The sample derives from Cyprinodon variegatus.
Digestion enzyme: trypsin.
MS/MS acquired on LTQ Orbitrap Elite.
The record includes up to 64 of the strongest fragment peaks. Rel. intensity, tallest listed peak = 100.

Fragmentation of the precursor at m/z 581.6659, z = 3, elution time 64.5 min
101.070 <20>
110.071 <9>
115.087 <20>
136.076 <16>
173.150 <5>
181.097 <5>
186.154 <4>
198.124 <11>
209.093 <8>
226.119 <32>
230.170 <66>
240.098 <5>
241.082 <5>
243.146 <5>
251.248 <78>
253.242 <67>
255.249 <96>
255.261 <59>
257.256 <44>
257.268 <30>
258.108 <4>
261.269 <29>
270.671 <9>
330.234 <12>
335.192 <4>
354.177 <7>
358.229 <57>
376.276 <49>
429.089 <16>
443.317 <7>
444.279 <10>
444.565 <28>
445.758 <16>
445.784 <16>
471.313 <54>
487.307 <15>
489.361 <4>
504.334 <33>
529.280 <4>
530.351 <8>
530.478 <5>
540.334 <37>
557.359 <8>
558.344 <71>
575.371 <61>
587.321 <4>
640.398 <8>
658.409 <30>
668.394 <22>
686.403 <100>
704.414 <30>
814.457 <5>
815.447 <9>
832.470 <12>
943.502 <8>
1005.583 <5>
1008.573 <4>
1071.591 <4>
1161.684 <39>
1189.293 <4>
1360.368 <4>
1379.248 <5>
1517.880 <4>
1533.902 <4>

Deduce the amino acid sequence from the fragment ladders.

Precursor m/z 581.6659, charge 3+, neutral mass 1741.976 Da.

From a start of water plus a proton (19.018), the y ions read from the C-terminal end:
y1 376.276: +357.258 = K(+229.16)
y2 504.334: +128.058 = Q
y3 575.371: +71.037 = A
y4 704.414: +129.043 = E
y5 832.470: +128.056 = Q
MH+ minus the last y ion: 910.51 = a gap, not read here

The b-ion series, read from the N-terminus, with a start of 1.007 (one proton):
b1 358.229: +357.222 = Q with the terminal +229.16
b2 471.313: +113.084 = L/I
b3 558.344: +87.031 = S
b4 686.403: +128.059 = Q

Across the two ladders, b 686.403 to the complement of y 832.470: 225.12 = a gap that could be P + Q

Combined: [TMT6plex]-QLSQ[gap 225.12]QEAQK[TMT6plex]. These steps give only the mass of each gap. L stands for leucine or isoleucine, which have the same mass.

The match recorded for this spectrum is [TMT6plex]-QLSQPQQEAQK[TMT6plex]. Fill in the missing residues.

PQ accounts for the 225.12 gap (calc. 225.111).
Total: 1741.973 Da calculated, 1741.976 Da from the precursor.

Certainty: almost certain, 99%
Peak labels: 686.403 b4, 558.344 b3, 230.170 intact tag, 575.371 y3, 358.229 b1, 471.313 b2, 376.276 y1, 540.334 b3-H2O, 504.334 y2, 226.119 QP internal, 658.409 a4, 704.414 y4, 668.394 b4-H2O, 101.070 Imm-Q, 487.307 y2-NH3, 832.470 y5, 330.234 a1, 198.124 QP-CO internal, 815.447 y5-NH3, 530.351 a3, 557.359 y3-H2O, 943.502 y6-NH3, 443.317 a2, 354.177 QPQ internal, 240.098 QE-H2O internal, 814.457 y5-H2O, 258.108 QE internal